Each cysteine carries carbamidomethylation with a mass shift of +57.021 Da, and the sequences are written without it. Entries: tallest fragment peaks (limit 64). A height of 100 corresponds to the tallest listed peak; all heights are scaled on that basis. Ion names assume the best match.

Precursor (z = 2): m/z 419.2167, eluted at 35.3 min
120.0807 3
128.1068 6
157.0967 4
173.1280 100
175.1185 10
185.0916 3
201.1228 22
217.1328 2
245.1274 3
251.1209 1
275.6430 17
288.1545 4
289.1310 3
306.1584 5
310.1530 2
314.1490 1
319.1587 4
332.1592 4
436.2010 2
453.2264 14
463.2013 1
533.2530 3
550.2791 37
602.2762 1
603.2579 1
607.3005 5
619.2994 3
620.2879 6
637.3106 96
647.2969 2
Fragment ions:
120.0807,imm(F)
157.0967,internal SP-CO
173.1280,a2
175.1185,y1
185.0916,internal SP
201.1228,b2
217.1328,internal PF-CO
245.1274,internal PF
275.6430,y4++
288.1545,b3
289.1310,y2-NH3
306.1584,y2
310.1530,y5-H2O++
314.1490,internal SPF-H2O
319.1587,y5++
332.1592,internal SPF
436.2010,y3-NH3
453.2264,y3
463.2013,internal SPFM
533.2530,y4-NH3
550.2791,y4
619.2994,y5-H2O
620.2879,y5-NH3
637.3106,y5
First choice: SISPFMR - high
Molecular formula: C37H60N10O10S; Share of listed intensity explained: 96%; Bonds covered: 5 of 6; Observed mass: 836.419 Da; Stretches of unproven order: S1-I2

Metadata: Organism: Homo sapiens. Fragmentation used: HCD.